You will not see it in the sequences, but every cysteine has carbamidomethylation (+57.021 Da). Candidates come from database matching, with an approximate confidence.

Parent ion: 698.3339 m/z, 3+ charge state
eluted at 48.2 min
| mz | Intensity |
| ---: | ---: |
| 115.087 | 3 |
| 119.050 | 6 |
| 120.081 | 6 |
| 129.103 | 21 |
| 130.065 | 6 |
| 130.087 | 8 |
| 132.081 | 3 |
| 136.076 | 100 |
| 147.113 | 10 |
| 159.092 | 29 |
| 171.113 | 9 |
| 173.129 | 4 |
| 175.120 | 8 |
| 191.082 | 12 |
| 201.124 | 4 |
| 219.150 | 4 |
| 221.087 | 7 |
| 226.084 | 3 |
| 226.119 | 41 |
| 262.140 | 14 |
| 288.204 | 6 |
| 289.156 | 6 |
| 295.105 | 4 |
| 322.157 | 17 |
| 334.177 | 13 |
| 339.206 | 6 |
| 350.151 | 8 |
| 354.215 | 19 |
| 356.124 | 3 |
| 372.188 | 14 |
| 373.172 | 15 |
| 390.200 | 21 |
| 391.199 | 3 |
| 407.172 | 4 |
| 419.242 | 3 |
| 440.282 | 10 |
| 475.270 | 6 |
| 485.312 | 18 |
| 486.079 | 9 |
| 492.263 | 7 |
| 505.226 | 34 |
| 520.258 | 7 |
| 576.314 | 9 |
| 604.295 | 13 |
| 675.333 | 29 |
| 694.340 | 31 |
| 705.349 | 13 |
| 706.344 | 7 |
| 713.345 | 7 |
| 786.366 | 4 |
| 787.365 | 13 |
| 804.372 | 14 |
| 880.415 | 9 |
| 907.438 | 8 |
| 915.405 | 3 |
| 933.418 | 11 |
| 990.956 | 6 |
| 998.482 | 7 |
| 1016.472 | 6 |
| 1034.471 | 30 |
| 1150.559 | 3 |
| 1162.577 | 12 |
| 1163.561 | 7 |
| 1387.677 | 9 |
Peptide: LGYWGEPQKTEEAVDQDK, 0.99
Modifications: none; Calculated mass: 2091.9749 Da; Precursor mass error: +2.4 ppm; Bonds covered: 13 of 17; Observed mass: 2091.980 Da
Peak annotations:
y1 +K	147.11
y2 +D	262.14
y3 +Q	390.20
y4 +D	505.23
y5 +V	604.30
y6 +A	675.33
y7 +E	804.37
y8 +E	933.42
y9 +T	1034.47
y12 +PQK	1387.68
y12++	694.34
y14++ +GE	787.37
y15++ +W	880.42
b2 +LG	171.11
b3 +Y	334.18
b4 +W	520.26
y1-H2O	129.10
y1-NH3	130.09
y3-H2O	372.19
y3-NH3	373.17
y7-H2O	786.37
y8-H2O	915.41
a4	492.26
internal PQ	226.12
internal YW-CO	322.16
internal YW	350.15
internal PQK	354.22
internal GYW	407.17
internal PQKTEE	713.35
immonium Y	136.08
immonium W	159.09

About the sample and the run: Taxonomy: Homo sapiens. The experiment used HCD for fragmentation.